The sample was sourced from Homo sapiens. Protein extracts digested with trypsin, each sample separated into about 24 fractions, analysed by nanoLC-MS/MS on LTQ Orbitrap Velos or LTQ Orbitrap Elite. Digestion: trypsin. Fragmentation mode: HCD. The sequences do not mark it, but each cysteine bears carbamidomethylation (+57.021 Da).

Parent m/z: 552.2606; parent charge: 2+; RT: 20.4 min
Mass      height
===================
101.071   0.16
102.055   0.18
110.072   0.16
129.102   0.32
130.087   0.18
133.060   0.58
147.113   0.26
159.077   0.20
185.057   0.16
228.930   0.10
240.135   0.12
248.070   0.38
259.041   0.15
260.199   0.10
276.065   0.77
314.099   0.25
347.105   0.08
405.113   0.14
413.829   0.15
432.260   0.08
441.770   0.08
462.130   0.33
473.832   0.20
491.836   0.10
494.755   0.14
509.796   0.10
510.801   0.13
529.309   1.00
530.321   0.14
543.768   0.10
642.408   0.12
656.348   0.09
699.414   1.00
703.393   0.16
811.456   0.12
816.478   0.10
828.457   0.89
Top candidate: DCEGLPREK
Assignment confidence: confident, 99%
Precursor error: -1.0 ppm | From protein: 5'-3' exoribonuclease 2 (XRN2, Q9H0D6) | Location: 275-283 | Precursor neutral mass: 1102.507 Da
Fragment matches:
y1 147.113
y3 432.260
y4 529.309
y6 699.414
y7 828.457
b2 276.065
b4 462.130
y1-H2O 129.102
y1-NH3 130.087
a2 248.070
imm. E 102.055